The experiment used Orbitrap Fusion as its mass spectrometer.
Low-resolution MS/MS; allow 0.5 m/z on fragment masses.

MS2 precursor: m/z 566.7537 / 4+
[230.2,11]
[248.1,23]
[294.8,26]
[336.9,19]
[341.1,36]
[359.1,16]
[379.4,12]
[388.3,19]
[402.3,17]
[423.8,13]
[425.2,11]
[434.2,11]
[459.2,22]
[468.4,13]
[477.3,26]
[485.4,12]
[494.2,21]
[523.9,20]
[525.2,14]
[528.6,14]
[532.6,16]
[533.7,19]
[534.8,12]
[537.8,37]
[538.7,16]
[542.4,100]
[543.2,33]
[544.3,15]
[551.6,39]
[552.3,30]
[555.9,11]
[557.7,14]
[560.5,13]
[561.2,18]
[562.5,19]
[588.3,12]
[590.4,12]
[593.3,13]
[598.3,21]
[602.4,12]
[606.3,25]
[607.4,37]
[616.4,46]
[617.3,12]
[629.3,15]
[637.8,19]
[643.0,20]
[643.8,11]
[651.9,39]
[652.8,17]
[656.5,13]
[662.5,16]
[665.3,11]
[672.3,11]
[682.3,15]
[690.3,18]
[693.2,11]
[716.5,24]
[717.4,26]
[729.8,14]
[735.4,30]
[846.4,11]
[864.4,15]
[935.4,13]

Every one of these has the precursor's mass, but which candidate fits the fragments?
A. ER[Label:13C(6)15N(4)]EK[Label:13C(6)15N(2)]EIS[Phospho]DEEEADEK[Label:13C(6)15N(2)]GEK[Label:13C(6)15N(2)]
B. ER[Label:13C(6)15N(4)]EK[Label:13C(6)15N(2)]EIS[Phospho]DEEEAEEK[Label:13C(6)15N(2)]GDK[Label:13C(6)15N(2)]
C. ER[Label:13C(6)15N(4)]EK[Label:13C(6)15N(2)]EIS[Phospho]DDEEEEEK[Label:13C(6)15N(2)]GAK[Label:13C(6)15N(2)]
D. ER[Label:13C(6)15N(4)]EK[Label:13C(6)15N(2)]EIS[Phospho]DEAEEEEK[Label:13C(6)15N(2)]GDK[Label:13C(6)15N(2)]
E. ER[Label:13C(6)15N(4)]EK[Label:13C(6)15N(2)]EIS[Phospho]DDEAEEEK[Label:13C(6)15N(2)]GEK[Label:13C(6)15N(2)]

E - ER[Label:13C(6)15N(4)]EK[Label:13C(6)15N(2)]EIS[Phospho]DDEAEEEK[Label:13C(6)15N(2)]GEK[Label:13C(6)15N(2)]. Matching b and y ions: 14 for A, 12 for B, 15 for C, 12 for D and 18 for E.

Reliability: 99%
Assignments: 542.4: p-H3PO4^4, 616.4: b10-H3PO4^2, 551.6: b9-H3PO4^2, 651.9: b11-H3PO4^2, 341.1: y3, 543.2: b8^2, 735.4: y6, 477.3: y4, 717.4: y6-H2O, 606.3: y5, 716.5: b12-H3PO4^2, 562.5: p-H2O^4, 690.3: b5, 561.2: b4, 402.3: b6^2, 864.4: y7, 935.4: y8, 588.3: y5-H2O, 590.4: y10^2, 672.3: b5-H2O, 665.3: b10^2, 425.2: b3